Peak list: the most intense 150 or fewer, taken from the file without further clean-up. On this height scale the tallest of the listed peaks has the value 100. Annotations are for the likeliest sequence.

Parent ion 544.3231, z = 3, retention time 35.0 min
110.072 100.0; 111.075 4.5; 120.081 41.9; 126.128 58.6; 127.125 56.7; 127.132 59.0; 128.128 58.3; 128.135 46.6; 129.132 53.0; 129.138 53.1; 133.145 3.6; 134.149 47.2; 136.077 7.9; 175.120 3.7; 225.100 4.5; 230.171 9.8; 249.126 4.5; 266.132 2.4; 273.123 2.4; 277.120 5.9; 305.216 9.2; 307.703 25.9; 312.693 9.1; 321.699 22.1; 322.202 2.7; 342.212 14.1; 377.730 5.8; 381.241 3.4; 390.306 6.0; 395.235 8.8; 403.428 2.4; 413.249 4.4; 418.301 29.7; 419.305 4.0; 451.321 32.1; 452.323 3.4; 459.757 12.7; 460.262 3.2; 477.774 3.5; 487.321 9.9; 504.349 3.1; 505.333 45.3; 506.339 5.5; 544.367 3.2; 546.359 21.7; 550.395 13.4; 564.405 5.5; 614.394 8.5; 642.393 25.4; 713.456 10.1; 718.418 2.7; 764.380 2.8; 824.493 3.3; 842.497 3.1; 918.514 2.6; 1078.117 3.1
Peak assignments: 451.32 [y1], 550.40 [y2], 713.46 [y3], 842.50 [y4], 418.30 [b1], 505.33 [b2], 642.39 [b3], 321.70 [b3²⁺], 395.24 [b4²⁺], 918.51 [b5], 459.76 [b5²⁺], 824.49 [y4-H2O], 487.32 [b2-H2O], 312.69 [b3-H2O²⁺], 390.31 [a1], 614.39 [a3], 225.10 [internal SH], 249.13 [internal FE-CO], 277.12 [internal FE], 110.07 [imm H], 120.08 [imm F], 136.08 [imm Y], 305.22 [tag ion], 126.13 [tag reporter], 127.13 [tag reporter], 127.13 [tag reporter], 128.13 [tag reporter], 128.14 [tag reporter], 129.13 [tag reporter], 129.14 [tag reporter], 133.15 [tag reporter], 134.15 [tag reporter], 111.08 [imm H+i], 322.20 [b3²⁺+i], 419.31 [b1+i], 452.32 [y1+i], 460.26 [b5²⁺+i], 506.34 [b2+i]
Plausible peptides:
1. (+304.21)-LSHFEYVK(+304.21) [confident]
Molecular formula: C65[13C]14H121N13[15N]4O19; Taxon: Mus musculus; Neutral mass: 1629.947 Da

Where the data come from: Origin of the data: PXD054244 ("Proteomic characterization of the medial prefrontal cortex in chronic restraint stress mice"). The analysed material came from Mus musculus. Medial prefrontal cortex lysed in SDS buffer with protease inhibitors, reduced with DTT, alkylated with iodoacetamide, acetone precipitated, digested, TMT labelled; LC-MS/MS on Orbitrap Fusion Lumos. Sample details: material: medial prefrontal cortex. The peptides result from digestion with trypsin. Measured on Orbitrap Fusion Lumos.